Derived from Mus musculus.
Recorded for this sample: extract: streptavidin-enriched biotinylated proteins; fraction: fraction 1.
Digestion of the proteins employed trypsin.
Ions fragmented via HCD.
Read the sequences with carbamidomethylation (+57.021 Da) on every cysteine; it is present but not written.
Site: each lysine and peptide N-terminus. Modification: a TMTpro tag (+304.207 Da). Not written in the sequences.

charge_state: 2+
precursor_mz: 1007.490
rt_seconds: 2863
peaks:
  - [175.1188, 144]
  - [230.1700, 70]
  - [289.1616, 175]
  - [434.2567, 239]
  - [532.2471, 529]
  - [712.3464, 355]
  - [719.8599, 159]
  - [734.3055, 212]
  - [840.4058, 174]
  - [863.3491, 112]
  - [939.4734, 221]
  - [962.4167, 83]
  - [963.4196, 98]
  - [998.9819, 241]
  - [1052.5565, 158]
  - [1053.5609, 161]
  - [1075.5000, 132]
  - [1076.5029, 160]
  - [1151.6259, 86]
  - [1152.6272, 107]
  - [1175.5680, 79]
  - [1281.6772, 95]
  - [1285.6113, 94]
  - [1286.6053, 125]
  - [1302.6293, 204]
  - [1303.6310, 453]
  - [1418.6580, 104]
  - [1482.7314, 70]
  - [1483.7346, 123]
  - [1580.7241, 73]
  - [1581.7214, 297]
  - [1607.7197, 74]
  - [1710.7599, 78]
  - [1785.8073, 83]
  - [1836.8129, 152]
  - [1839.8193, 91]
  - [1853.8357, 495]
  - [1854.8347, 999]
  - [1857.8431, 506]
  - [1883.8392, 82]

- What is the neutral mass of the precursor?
  2012.965 Da, found by subtracting 1.00728 from the m/z and multiplying the difference by 2.

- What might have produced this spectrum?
  EYDQVLVESDNENR - 99%

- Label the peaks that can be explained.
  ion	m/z
y1	175.1188
y2	289.1616
y4	532.2471
y6	734.3055
y7	863.3491
y8	962.4167
y9	1075.5000
y11	1302.6293
y13	1580.7241
b1	434.2567
b3	712.3464
b4	840.4058
b5	939.4734
b6	1052.5565
b7	1151.6259
b10	1482.7314
y11-NH3	1285.6113
precursor-NH3++	998.9819
y8 M+1	963.4196
b6 M+1	1053.5609
y9 M+1	1076.5029
b7 M+1	1152.6272
y11-NH3 M+1	1286.6053
b10 M+1	1483.7346

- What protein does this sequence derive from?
  Guanine nucleotide-binding protein subunit alpha-11 (Gna11, P21278), residues 234 to 247 (not unique: other genes encoding it, 1).

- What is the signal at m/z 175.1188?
  m/z 175.1188 corresponds to y1, i.e. the last residue (R), charge 1+.